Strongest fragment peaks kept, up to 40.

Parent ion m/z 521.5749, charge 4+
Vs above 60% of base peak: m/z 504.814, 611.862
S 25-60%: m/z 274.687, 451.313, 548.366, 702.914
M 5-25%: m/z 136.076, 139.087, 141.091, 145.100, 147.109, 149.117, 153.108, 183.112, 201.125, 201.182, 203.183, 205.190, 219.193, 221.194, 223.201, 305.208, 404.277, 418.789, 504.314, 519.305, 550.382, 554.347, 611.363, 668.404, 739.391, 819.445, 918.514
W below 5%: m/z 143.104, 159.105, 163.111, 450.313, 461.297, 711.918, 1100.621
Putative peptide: (+304.21)-VK(+304.21)GDVDISLPK(+304.21)
Assignment confidence: 50%
Other contenders: (+304.21)-VK(+304.21)GDVDLSLPK(+304.21) (prob. 50%)
Mass alone cannot separate the I and L versions.
Peak labels for the first candidate:
y2 2+	274.687
cleaved tag	305.208
b1	404.277
b2 2+	418.789
y1	451.313
b4 2+	504.814
y2	548.366
b5 2+	554.347
b6 2+	611.862
b7 2+	668.404
b8-H2O 2+	702.914
b8 2+	711.918

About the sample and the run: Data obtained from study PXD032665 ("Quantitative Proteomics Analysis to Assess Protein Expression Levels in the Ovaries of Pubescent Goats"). Sample species: Capra hircus. Sample details: strain: Anhui white goat; material: ovary; itraq mix: prepubertal and pubertal ovaries. The proteins had been digested by trypsin. MS used: Q Exactive HF.